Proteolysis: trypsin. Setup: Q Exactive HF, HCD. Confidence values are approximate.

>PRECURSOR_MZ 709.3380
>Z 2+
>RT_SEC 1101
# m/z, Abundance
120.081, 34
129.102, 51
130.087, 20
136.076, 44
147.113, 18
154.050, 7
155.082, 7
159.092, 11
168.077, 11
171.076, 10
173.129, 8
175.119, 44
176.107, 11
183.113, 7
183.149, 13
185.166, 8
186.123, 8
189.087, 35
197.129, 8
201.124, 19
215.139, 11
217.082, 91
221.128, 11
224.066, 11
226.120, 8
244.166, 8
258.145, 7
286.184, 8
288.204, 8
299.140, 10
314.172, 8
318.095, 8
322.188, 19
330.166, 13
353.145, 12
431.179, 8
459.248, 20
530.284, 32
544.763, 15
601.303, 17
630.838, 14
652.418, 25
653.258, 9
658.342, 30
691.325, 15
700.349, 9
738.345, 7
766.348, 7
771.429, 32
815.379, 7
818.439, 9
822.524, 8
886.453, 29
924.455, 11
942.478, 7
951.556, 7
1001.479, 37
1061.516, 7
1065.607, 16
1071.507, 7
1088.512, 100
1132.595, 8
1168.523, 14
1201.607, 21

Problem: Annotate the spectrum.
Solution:
175.119  y1+
322.188  y2+
459.248  y3+
530.284  y4+
658.342  y5+
771.429  y6+
886.453  y7+
1001.479  y8+
1088.512  y9+
544.763  y9++
1201.607  y10+
601.303  y10++
217.082  b2+
330.166  b3+
189.087  a2+
173.129  int IS-CO
183.113  int IS-H2O
201.124  int IS
318.095  int SDD
431.179  int ISDD
120.081  immonium F

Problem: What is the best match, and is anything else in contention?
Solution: SEISDDLQAHFR
Confidence: 99%

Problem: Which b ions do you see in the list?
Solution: b2 and b3.

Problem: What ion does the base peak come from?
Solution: That's y9+ at m/z 1088.512, in other words the last 9 residues (SDDLQAHFR), charge 1+.